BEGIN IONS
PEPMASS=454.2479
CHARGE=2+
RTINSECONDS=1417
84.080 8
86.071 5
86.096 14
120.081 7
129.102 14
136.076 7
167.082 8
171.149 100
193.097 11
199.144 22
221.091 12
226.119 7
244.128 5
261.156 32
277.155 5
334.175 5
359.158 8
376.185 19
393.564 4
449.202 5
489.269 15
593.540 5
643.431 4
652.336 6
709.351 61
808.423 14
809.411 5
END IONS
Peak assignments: 261.156 y2, 376.185 y3, 489.269 y4, 652.336 y5, 709.351 y6, 808.423 y7, 199.144 b2, 129.102 y1-H2O, 244.128 y2-NH3, 359.158 y3-NH3, 171.149 a2, 193.097 int GY-CO, 221.091 int GY, 277.155 int YL, 334.175 int GYL, 449.202 int GYLD, 84.080 immonium K-NH3, 86.096 immonium L/I, 136.076 immonium Y
Putative IDs:
1) VVGYLDNK - 99%
Elemental formula: C41H66N10O13 | Calculated monoisotopic mass: 906.4811 Da | Intensity explained: 89% | Precursor neutral mass: 906.481 Da | Stretches of unproven order: N7-K8

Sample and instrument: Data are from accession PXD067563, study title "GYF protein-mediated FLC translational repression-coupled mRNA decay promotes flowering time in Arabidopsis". Organism: Arabidopsis thaliana. Conditions of this sample: material: seedlings; time: 1 week old; genotype: wild type; treatment: GFP-Trap pull-down; extract: GFP-Trap immunoprecipitate, on-bead digest. Enzymatic digestion was performed using trypsin. Instrument: Orbitrap Eclipse, HCD.